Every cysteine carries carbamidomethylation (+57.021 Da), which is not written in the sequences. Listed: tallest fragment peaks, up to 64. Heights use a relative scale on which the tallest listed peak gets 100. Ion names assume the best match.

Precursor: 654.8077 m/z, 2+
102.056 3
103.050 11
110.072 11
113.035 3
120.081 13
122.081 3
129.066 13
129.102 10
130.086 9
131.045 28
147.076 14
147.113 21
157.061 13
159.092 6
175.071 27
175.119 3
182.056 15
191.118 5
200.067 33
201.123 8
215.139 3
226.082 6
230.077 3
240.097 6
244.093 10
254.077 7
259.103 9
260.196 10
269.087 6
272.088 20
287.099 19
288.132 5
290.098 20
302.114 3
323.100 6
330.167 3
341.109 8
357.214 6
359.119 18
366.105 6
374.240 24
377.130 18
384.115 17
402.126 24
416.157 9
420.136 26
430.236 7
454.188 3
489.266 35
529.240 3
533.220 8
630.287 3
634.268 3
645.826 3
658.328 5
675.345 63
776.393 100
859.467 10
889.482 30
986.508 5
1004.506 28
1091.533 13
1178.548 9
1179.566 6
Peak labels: 103.050 a1, 129.102 y1-H2O, 130.086 y1-NH3, 131.045 b1, 147.076 internal SS-CO, 147.113 y1, 157.061 internal SS-H2O, 159.092 imm. W, 175.071 internal SS, 200.067 b2-H2O, 215.139 internal LT, 230.077 internal DN, 260.196 y2, 272.088 internal SSD-H2O, 287.099 b3-H2O, 288.132 internal TW, 290.098 internal SSD, 302.114 internal WD, 330.167 internal DLT, 357.214 y3-NH3, 374.240 y3, 402.126 b4-H2O, 416.157 internal WDN, 420.136 b4, 489.266 y4, 529.240 internal WDNL, 533.220 b5, 634.268 b6, 675.345 y5, 776.393 y6, 889.482 y7, 1004.506 y8, 1091.533 y9
Possible sequences: {"[Carbamyl]-SSSDLTWDNLK": "probable"}
Formula: C55H85N15O22
Calculated mass: 1307.5994 Da
Share of listed intensity explained: 72%
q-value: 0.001
Observed mass: 1307.601 Da
Order not fixed by the main ion series: none

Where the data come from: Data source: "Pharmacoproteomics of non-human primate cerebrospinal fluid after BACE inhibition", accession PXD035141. The biological material was derived from Macaca mulatta. Sample details: material: cerebrospinal fluid. Protease: trypsin. Instrument: Q Exactive (fragmentation by HCD).